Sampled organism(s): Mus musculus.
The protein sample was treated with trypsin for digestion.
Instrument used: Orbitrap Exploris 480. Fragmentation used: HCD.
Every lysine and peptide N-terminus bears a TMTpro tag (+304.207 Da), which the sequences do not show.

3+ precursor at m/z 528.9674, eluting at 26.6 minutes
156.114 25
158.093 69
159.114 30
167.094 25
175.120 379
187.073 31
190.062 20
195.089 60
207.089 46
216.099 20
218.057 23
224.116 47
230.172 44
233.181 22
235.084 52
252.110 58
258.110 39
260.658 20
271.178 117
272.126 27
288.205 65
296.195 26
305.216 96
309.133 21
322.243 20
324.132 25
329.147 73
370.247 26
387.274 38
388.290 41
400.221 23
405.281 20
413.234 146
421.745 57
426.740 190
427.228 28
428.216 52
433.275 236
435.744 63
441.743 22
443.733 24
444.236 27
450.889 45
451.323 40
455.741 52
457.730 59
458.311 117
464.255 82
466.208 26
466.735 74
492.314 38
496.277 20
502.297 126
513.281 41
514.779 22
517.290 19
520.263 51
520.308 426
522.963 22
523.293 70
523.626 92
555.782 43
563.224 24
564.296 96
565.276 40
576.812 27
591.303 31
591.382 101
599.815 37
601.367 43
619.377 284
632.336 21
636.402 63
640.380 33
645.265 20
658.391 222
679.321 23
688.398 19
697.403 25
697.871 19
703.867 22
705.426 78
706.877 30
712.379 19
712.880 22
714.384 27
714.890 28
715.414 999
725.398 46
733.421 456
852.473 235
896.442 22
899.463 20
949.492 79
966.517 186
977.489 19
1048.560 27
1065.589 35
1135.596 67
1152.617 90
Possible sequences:
#1 QSVNHGEAAVIR (99%)
Molecular formula: C61[13C]7H114N20[15N]2O21
Monoisotopic mass: 1583.8704 Da
Precursor mass error: +6.3 ppm
Bonds covered: 10 of 11
Source protein: Protein sidekick-2 (Sdk2, Q6V4S5)
Residues: 126-137
Species: Mus musculus
Residues whose order the peaks leave open: E7-A8
Identified fragments:
ion	m/z
y7+	715.414
b4+	733.421
b2+	520.308
y1+	175.120
b3+	619.377
b1+	433.275
y8+	852.473
y6+	658.391
y8++	426.740
y9+	966.517
b2-H2O+	502.297
y4+	458.311
y2-NH3+	271.178
a3+	591.382
tag ion	305.216
b8++	564.296
precursor-NH3+++ 13C	523.626
y11+	1152.617
b6++	464.255
y9-NH3+	949.492
a4+	705.426
internal-GEAA	329.147
precursor-NH3+++	523.293
y1-NH3+	158.093
y11-NH3+	1135.596
y2+	288.205
b5++	435.744
internal-HG	195.089
internal-NH	252.110
b6-NH3++	455.741
b7-NH3++	520.263
internal-NH-CO	224.116
b3-H2O+	601.367
b8-NH3++	555.782
internal-GEA	258.110
y3+	387.274
a2+	492.314
b9++	599.815
y10+	1065.589
y6-H2O+	640.380
internal-GE	187.073
b9-NH3++	591.303
b5-NH3++	427.228
y10-NH3+	1048.560
internal-EAA	272.126
y11++	576.812
y3-NH3+	370.247
internal-HGE	324.132
internal-HG-CO	167.094
y7-H2O+	697.403
precursor-H2O+++	522.963
internal-NHG	309.133
a1+	405.281